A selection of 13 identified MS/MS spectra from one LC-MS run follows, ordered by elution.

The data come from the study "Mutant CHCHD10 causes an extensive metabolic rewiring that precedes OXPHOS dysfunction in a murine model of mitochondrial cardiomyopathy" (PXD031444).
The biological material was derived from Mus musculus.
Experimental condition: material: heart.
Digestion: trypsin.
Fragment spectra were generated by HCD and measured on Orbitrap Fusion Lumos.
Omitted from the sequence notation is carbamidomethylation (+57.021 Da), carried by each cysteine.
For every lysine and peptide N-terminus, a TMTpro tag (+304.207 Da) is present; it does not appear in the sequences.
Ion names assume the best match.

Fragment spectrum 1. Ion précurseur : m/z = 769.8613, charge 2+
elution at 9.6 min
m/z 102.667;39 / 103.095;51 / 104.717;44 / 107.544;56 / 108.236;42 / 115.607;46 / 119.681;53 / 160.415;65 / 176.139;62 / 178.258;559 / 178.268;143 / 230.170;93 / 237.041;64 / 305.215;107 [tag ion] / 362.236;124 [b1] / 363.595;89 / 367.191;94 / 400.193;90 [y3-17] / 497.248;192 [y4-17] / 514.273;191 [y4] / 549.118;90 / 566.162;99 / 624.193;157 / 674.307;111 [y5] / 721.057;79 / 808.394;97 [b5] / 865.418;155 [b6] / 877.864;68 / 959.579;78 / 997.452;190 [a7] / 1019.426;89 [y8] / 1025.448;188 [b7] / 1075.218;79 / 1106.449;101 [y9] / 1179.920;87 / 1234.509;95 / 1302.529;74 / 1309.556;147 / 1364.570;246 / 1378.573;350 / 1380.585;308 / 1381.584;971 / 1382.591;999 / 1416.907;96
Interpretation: GASCQGCPNQR
P(correct): 99%
Modifications: only the fixed ones
Calculated monoisotopic mass: 1537.7050 Da
Precursor mass error: +2.0 ppm
From protein: Cytosolic Fe-S cluster assembly factor NUBP1 (Nubp1, Q9R060)
Precursor neutral mass: 1537.708 Da

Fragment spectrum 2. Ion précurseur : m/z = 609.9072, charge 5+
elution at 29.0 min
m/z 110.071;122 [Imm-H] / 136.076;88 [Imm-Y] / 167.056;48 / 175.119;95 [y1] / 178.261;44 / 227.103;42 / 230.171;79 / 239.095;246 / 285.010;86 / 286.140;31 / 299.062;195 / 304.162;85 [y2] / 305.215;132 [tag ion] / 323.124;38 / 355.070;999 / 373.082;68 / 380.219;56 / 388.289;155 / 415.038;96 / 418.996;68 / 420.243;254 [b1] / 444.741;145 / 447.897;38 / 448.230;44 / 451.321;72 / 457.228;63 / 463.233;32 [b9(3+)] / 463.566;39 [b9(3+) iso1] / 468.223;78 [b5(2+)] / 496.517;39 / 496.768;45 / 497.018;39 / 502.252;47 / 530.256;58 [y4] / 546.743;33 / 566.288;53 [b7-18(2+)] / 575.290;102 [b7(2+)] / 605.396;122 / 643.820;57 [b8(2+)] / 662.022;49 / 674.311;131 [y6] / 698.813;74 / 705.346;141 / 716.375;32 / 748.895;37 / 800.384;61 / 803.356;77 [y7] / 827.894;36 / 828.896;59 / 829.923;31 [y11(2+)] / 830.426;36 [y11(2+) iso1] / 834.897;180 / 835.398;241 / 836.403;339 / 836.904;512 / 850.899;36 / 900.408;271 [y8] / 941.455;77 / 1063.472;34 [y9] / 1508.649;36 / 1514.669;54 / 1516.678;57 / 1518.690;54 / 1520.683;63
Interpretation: DDREDITHTYKYPEGSPEER
P(correct): 99%
Modifications: only the fixed ones
Calculated monoisotopic mass: 3044.4973 Da
Precursor mass error: +0.8 ppm
From protein: Protein-glutamine gamma-glutamyltransferase 2 (Tgm2, P21981)
Precursor neutral mass: 3044.500 Da

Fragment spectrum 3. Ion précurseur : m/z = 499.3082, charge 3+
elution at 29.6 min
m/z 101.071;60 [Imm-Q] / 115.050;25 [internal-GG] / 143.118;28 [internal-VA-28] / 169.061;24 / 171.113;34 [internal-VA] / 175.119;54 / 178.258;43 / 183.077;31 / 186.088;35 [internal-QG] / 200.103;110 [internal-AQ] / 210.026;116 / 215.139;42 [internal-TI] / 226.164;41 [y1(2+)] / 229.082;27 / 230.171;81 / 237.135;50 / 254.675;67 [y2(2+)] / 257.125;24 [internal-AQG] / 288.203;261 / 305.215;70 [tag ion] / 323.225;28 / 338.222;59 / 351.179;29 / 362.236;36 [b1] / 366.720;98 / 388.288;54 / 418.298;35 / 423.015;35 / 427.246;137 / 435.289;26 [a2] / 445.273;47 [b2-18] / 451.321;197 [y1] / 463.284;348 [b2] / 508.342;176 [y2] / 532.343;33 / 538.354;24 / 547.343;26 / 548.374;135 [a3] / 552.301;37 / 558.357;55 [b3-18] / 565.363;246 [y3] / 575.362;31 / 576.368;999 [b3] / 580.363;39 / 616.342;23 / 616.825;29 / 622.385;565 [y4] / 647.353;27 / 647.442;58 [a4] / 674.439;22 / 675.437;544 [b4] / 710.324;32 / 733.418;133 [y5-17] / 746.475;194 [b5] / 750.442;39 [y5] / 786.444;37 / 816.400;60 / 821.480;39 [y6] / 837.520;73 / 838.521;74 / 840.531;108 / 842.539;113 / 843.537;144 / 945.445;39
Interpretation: GTIVAQGGGK
P(correct): 99%
Modifications: only the fixed ones
Calculated monoisotopic mass: 1494.9015 Da
Precursor mass error: +0.8 ppm
From protein: Protein unc-45 homolog B (Unc45b, Q8CGY6)
Precursor neutral mass: 1494.903 Da

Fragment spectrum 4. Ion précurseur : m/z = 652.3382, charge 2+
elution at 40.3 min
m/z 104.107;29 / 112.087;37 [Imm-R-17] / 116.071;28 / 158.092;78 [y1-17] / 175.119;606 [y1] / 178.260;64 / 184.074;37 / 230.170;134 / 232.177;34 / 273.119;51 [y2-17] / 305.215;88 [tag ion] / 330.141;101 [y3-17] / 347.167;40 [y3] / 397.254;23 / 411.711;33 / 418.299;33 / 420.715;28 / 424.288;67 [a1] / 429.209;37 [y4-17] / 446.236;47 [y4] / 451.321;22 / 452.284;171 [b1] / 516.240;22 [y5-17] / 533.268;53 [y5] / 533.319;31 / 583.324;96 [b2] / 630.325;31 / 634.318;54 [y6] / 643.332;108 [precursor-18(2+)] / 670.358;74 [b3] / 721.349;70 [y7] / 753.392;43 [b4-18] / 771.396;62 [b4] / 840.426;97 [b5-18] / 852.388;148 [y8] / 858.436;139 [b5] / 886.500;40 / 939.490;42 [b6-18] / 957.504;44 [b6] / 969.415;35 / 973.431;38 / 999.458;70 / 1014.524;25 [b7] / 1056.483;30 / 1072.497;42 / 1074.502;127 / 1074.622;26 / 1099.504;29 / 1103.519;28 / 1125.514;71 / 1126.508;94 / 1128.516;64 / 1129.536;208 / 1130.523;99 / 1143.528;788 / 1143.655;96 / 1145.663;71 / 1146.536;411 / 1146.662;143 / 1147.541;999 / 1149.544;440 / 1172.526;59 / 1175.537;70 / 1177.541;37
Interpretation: FMSTSVGDR
P(correct): 99%
Modifications: only the fixed ones
Calculated monoisotopic mass: 1302.6563 Da
Precursor mass error: +4.3 ppm
Precursor neutral mass: 1302.662 Da

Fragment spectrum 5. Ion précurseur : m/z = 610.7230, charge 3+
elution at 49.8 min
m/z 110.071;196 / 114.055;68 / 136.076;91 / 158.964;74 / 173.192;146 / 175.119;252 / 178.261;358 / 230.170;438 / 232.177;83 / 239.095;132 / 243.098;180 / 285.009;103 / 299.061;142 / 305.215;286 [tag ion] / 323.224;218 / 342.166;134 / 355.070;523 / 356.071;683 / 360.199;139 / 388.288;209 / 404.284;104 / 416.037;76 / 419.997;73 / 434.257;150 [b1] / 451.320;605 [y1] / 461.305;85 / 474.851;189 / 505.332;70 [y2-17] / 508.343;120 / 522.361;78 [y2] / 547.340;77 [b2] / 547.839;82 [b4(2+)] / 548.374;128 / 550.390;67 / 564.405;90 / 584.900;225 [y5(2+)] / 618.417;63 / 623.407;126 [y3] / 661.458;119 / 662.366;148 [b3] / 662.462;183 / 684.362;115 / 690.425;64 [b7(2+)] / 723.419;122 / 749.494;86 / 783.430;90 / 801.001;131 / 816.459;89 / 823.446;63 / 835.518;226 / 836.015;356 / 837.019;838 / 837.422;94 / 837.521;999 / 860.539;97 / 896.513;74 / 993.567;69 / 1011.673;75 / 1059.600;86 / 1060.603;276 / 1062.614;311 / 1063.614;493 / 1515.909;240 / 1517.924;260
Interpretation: ELDKITAK
P(correct): 90%
Modifications: only the fixed ones
Calculated monoisotopic mass: 1829.1444 Da
Precursor mass error: +1.5 ppm
From protein: Periodic tryptophan protein 2 homolog (Pwp2, Q8BU03)
Precursor neutral mass: 1829.147 Da

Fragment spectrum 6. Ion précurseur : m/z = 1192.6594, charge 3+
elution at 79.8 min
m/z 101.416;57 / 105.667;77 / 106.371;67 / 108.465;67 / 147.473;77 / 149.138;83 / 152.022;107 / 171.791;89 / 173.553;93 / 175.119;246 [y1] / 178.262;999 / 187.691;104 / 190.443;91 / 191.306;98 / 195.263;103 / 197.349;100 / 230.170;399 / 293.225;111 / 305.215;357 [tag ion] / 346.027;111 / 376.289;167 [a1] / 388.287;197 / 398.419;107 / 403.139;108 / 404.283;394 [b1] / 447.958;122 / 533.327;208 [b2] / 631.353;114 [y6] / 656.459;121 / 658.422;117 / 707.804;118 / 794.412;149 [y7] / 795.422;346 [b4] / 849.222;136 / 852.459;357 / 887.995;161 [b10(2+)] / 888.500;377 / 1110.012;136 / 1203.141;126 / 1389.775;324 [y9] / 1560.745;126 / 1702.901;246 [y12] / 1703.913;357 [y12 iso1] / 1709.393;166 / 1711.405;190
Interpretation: VEFDTFGELKVPTDKYYGAQTVR
P(correct): 90%
Modifications: only the fixed ones
Calculated monoisotopic mass: 3574.9493 Da
Precursor mass error: +2.0 ppm
From protein: Fumarate hydratase, mitochondrial (Fh, P97807)
Precursor neutral mass: 3574.956 Da

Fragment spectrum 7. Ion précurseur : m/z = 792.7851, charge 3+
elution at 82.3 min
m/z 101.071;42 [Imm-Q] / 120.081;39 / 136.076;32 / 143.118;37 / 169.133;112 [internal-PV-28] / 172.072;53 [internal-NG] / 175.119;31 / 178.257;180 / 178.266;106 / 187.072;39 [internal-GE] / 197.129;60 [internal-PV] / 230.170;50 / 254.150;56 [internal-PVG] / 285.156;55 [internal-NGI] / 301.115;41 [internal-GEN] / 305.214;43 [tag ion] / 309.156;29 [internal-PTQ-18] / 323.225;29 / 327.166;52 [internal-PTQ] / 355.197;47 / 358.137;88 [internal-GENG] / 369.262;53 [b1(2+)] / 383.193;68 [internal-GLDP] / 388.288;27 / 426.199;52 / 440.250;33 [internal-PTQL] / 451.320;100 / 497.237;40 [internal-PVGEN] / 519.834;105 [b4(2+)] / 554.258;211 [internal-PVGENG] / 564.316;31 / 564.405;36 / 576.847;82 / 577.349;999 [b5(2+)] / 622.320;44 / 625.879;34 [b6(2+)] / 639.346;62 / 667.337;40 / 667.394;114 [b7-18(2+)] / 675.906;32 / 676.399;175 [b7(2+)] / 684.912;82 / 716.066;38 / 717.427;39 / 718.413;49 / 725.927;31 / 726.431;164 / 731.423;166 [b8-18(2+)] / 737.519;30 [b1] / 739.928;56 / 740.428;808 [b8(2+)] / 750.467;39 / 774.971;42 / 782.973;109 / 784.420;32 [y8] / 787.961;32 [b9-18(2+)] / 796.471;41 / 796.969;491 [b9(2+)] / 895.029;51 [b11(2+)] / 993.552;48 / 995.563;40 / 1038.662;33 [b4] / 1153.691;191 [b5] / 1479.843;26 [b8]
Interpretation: KMGLDPTQLPVGENGIV
P(correct): 99%
Modifications: only the fixed ones
Calculated monoisotopic mass: 2375.3380 Da
Precursor mass error: -1.9 ppm
From protein: Methylthioribulose-1-phosphate dehydratase (Apip, Q9WVQ5)
Precursor neutral mass: 2375.333 Da

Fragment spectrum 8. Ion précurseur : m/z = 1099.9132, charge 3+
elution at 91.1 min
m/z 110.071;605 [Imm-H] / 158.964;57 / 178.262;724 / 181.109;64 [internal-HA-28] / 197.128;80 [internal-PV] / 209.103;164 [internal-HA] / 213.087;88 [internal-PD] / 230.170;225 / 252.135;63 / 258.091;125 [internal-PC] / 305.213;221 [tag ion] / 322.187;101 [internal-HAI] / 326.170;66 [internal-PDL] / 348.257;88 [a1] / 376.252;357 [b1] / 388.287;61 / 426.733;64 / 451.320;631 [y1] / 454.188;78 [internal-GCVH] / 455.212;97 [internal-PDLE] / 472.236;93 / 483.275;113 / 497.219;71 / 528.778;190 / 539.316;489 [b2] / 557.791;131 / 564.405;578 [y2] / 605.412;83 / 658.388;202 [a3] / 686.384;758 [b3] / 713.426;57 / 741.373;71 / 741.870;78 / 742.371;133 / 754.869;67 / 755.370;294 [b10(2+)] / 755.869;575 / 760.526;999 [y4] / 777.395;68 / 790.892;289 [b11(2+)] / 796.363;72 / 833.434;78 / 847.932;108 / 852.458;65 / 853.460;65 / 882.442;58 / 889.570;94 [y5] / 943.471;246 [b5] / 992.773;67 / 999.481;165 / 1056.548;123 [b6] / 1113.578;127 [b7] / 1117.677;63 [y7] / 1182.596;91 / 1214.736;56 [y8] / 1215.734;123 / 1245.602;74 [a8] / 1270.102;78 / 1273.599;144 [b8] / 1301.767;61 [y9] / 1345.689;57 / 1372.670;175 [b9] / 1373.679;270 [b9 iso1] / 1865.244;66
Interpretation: AYFPCIGCVHAISTDSPDLEPVLK
P(correct): 99%
Modifications: only the fixed ones
Calculated monoisotopic mass: 3296.7071 Da
Precursor mass error: +3.2 ppm
From protein: Kininogen-1 (Kng1, O08677)
Precursor neutral mass: 3296.718 Da

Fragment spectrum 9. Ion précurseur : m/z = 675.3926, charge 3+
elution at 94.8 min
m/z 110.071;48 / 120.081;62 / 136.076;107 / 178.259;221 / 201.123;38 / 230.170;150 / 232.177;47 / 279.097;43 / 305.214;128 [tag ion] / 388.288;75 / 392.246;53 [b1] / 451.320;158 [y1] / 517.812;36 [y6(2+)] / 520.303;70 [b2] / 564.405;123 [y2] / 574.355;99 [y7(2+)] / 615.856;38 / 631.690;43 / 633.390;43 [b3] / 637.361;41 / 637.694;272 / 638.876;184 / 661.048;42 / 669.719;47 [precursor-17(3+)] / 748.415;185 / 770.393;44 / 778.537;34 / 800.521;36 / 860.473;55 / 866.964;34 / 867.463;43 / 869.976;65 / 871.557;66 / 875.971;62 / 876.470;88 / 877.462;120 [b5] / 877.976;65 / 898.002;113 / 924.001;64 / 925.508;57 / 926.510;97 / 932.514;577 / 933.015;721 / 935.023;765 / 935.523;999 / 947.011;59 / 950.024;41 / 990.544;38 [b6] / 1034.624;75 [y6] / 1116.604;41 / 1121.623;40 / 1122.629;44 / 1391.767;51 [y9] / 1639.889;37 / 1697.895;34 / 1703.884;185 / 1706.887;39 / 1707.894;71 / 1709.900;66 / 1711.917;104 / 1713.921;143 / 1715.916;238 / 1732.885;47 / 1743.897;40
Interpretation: SQIEDLNENLLK
P(correct): 85%
Modifications: only the fixed ones
Calculated monoisotopic mass: 2023.1447 Da
Precursor mass error: +5.6 ppm
From protein: Centrosomal protein of 290 kDa (Cep290, Q6A078)
Precursor neutral mass: 2023.156 Da

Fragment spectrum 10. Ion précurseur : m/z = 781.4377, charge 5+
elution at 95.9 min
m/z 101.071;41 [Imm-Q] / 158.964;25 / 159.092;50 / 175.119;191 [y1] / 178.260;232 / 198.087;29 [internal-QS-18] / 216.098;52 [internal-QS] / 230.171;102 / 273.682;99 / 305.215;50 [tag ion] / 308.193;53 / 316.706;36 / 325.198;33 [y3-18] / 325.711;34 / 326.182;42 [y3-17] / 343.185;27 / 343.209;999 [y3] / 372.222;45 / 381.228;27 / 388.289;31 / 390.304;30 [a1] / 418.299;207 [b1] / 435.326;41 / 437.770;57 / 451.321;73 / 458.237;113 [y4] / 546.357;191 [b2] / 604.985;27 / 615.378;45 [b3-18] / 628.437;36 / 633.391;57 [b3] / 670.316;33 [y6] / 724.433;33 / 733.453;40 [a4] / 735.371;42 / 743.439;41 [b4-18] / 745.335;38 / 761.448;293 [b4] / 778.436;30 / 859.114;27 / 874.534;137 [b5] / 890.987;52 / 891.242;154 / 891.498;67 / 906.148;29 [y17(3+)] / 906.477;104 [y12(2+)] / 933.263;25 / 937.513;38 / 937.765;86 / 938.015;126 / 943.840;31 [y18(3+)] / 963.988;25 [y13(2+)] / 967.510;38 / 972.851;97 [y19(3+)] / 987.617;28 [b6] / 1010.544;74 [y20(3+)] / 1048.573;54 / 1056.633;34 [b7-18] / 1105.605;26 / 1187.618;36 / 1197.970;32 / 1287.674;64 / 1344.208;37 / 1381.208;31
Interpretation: LQSQLLSIEKEVDEYKNFRPDDPAR
P(correct): 99%
Modifications: only the fixed ones
Calculated monoisotopic mass: 3902.1360 Da
Precursor mass error: +4.1 ppm
From protein: Dynamin-1 (Dnm1, P39053)
Precursor neutral mass: 3902.152 Da

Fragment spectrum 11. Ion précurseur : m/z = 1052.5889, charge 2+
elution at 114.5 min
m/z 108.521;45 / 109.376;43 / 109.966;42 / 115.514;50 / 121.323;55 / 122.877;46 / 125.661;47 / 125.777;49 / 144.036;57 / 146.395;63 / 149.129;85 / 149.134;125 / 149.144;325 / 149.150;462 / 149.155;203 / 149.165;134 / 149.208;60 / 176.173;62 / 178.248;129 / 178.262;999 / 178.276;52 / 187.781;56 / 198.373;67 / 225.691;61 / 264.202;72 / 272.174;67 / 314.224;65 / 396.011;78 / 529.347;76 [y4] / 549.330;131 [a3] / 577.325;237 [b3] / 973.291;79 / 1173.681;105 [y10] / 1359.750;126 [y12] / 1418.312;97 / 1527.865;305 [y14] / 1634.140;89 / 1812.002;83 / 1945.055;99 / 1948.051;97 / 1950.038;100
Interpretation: GSQPAGELLAAFELIQR
P(correct): 90%
Modifications: only the fixed ones
Calculated monoisotopic mass: 2103.1649 Da
Precursor mass error: -0.8 ppm
From protein: Dysferlin (Dysf, Q9ESD7)
Precursor neutral mass: 2103.163 Da

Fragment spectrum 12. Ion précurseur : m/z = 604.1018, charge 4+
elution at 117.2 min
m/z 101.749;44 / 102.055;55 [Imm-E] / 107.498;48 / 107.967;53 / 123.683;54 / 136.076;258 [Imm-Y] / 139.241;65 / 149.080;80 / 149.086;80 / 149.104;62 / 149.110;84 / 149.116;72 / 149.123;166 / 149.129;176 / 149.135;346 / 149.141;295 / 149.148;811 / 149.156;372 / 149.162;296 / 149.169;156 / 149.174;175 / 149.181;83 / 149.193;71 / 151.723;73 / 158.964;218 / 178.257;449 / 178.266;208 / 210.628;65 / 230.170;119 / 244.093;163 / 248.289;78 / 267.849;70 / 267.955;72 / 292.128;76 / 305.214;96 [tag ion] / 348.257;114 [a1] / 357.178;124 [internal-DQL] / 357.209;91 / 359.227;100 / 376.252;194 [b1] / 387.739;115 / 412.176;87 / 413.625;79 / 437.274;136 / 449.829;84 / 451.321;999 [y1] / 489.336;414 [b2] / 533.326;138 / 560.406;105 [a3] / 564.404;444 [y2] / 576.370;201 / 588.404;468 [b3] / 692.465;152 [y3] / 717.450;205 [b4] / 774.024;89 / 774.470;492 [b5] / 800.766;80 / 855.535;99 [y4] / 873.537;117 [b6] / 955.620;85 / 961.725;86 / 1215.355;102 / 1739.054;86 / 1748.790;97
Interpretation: ALVEGVDQLLTDYQIK
P(correct): 99%
Modifications: only the fixed ones
Calculated monoisotopic mass: 2412.3761 Da
Precursor mass error: +0.8 ppm
From protein: Complement C5 (C5, P06684)
Precursor neutral mass: 2412.378 Da

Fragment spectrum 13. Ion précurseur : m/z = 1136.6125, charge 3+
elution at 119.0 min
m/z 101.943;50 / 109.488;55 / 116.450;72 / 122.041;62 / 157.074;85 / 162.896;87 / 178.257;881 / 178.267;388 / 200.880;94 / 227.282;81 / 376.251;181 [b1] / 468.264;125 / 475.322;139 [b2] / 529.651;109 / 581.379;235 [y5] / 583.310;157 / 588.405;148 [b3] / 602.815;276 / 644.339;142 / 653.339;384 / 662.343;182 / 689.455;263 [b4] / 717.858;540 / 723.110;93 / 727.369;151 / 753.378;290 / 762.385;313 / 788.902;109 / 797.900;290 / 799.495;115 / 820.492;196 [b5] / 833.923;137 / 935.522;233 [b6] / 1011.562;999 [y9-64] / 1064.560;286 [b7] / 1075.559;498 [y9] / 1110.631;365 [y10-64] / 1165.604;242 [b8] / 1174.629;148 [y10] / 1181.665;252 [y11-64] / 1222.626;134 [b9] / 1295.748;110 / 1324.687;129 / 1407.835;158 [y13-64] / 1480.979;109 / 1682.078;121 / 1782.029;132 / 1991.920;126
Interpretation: AVLTMDETGTEAAAATVLLAVPYSM(ox)PPIVR
P(correct): 90%
Modifications: oxidation on M25
Calculated monoisotopic mass: 3406.8053 Da
Precursor mass error: +3.1 ppm
From protein: Serine (or cysteine) peptidase inhibitor, clade A, member 1C (Serpina1c, A0A0R4J0X5)
Precursor neutral mass: 3406.816 Da